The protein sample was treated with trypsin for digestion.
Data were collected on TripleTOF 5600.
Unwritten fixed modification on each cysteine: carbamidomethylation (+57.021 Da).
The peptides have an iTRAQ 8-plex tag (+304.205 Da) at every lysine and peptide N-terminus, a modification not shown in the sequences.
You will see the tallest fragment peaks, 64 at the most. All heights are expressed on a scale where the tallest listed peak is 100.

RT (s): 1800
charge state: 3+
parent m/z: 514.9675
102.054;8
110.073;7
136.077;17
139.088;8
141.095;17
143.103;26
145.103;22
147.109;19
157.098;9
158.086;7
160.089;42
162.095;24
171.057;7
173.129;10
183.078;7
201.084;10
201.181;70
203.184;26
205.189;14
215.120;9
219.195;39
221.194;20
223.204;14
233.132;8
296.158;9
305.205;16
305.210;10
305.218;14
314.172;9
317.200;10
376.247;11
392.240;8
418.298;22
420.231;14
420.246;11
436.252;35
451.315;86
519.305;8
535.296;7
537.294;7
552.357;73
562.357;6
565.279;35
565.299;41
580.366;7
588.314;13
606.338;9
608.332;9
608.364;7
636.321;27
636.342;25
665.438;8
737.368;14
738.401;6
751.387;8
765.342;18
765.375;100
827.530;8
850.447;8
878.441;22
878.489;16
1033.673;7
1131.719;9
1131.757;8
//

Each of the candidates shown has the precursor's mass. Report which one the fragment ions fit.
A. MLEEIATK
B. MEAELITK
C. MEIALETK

B (MEAELITK). Matches (b and y ions) = 3 for A, 7 for B and 4 for C.

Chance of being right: 0.99
Interpreted peaks: y1 = 451.315, y2 = 552.357, y3 = 665.438, b1 = 436.252, b2 = 565.299, b3 = 636.342, b4 = 765.375, a2 = 537.294, a3 = 608.332, int(AEL-H2O) = 296.158, int(AEL) = 314.172, imm(E) = 102.054, whole tag = 305.210